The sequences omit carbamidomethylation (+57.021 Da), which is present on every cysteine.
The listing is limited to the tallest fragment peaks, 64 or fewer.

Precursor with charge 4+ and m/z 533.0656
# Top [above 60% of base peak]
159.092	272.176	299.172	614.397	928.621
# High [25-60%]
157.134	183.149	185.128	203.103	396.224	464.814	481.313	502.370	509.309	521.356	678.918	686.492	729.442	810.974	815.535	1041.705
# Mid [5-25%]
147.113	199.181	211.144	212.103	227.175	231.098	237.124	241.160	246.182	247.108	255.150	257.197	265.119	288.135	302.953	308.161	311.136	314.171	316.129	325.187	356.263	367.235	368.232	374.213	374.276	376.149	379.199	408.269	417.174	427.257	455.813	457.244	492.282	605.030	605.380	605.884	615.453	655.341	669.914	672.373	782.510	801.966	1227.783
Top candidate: LANPLYTEWILEAIKKVK
Match probability: 0.99
Chemical formula: C102H165N23O26
Theoretical neutral mass: 2128.2296 Da
Cleavages seen: 16 of 17
Taxon: Homo sapiens
Order not shown by the fragments: L1-A2
Assigned peaks:
* 928.62 = y8
* 159.09 = imm W
* 614.40 = y10^2
* 299.17 = b3
* 815.54 = y7
* 396.22 = b4
* 521.36 = y9^2
* 509.31 = b5
* 686.49 = y6
* 729.44 = y12^2
* 464.81 = y8^2
* 157.13 = a2
* 185.13 = b2
* 183.15 = int. PL-28
* 810.97 = y13^2
* 1041.71 = y9
* 481.31 = a5
* 678.92 = y11^2
* 203.10 = int. TE-28
* 502.37 = y4
* 801.97 = y13-18^2
* 231.10 = int. TE
* 379.20 = b4-17
* 374.28 = y3
* 417.17 = int. TEW
* 325.19 = int. NPL
* 492.28 = b5-17
* 211.14 = int. PL
* 247.11 = int. YT-18
* 314.17 = int. LEA
* 147.11 = y1
* 672.37 = b6
* 1227.78 = y10
* 246.18 = y2
* 605.88 = y10-17^2
* 669.91 = y11-18^2
* 199.18 = int. IL-28
* 212.10 = int. NP
* 615.45 = y5
* 316.13 = int. EW
* 427.26 = int. ILEA
* 655.34 = b6-17
* 237.12 = int. YT-28
* 257.20 = int. KK
* 368.23 = a4
* 455.81 = y8-18^2
* 227.18 = int. IL
* 356.26 = y3-18
* 265.12 = int. YT
* 408.27 = y7^2
* 288.14 = int. EW-28

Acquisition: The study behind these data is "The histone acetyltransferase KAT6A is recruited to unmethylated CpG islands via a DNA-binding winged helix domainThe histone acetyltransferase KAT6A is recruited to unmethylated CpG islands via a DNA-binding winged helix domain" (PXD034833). Organism of origin: Homo sapiens. Recorded for this sample: strain: HEK293; material: cells; extract: FLAG immunoprecipitation. The digesting enzyme was trypsin. Measured on Q Exactive HF (HCD).